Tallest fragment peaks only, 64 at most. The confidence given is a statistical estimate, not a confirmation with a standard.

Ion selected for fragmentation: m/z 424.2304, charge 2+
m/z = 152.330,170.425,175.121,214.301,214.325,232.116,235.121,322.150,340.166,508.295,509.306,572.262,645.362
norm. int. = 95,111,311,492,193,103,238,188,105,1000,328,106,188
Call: TTHPHVR 98%
Molecular formula: C36H58N14O10; Calculated monoisotopic mass: 846.4460 Da; Precursor error: +0.3 ppm; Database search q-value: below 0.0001; Source protein: Uncharacterized protein Rv1480 (Rv1480, P9WLX5); Neutral mass: 846.446 Da; Residues whose order the peaks leave open: P4-V6
Interpreted peaks:
mz,ion
175.12,y1+
235.12,int(HP)
322.15,b3-H2O+
340.17,b3+
508.30,y4+
645.36,y5+

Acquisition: Organism of origin: Mycobacterium tuberculosis. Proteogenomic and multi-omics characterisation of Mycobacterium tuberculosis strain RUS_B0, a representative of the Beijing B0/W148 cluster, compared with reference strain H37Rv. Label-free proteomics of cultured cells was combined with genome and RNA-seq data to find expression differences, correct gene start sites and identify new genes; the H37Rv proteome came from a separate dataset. Experimental condition: material: cells; medium: Middlebrook 7H9 with OADC; extract: whole-cell lysate, in-gel trypsin digest. Protein digestion was performed with trypsin. The mass spectrometer was Q Exactive.